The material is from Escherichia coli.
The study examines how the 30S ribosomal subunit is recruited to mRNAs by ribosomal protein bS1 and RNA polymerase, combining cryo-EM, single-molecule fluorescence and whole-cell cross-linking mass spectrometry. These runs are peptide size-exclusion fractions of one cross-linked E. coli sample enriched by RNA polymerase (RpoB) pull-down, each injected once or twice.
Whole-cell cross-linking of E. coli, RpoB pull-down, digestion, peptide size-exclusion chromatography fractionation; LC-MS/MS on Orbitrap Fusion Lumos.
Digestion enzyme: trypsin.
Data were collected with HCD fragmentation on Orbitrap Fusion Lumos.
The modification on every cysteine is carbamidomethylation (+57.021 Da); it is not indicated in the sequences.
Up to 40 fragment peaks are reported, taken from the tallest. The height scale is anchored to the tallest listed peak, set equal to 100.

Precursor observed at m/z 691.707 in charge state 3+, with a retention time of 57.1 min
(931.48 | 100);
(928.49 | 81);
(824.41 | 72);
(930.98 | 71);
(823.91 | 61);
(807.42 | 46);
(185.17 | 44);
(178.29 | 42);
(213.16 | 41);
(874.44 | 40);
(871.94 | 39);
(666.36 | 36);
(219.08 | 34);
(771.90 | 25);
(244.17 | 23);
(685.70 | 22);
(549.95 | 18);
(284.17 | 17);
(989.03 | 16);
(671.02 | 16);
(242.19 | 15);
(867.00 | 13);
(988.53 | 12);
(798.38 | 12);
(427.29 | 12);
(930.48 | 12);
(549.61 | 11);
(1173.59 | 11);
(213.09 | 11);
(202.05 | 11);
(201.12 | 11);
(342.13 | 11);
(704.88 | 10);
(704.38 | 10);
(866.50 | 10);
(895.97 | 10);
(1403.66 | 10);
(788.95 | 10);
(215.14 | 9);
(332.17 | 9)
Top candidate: PDEGVDIQVLNKVPGLDHK
Certainty: 0.50
Peak annotations:
213.09	b2
284.17	y2
342.13	b3
666.36	y6
685.70	precursor-H2O+++
704.38	b13++
704.88	b13++ M+1
866.50	y16++
867.00	y16++ M+1
988.53	y18++
989.03	y18++ M+1